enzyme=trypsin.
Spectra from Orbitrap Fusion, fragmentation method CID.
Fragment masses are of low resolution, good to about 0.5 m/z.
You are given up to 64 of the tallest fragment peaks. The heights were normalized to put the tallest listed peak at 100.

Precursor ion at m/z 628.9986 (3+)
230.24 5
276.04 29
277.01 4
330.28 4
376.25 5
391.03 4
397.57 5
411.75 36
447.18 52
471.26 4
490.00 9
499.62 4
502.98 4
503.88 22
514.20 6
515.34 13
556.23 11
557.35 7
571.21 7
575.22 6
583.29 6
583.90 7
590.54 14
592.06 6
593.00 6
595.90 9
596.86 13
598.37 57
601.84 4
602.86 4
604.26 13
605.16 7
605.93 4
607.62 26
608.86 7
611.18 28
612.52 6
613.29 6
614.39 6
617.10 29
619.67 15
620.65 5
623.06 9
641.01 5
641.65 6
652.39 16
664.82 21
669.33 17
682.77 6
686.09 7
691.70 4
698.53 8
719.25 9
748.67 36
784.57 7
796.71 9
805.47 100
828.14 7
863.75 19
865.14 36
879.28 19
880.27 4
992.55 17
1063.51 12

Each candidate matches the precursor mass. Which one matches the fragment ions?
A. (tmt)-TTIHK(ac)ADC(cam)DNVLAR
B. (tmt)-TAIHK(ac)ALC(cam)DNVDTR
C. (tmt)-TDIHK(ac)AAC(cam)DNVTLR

B
Count of matched b and y ions: 2 for A, 19 for B and 1 for C.

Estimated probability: 99%
Peak labels:
- 805.47: b12++
- 447.18: b6++
- 411.75: b5++
- 276.04: y2
- 617.10: y10++
- 503.88: b7++
- 879.28: y7
- 992.55: y8
- 652.39: b4
- 604.26: y5
- 515.34: b3
- 1063.51: y9
- 719.25: y6
- 623.06: p-H2O+++
- 490.00: y4
- 698.53: b10++
- 583.90: b8++
- 605.16: y5 13C
- 686.09: y11++
- 880.27: y7 13C
- 391.03: y3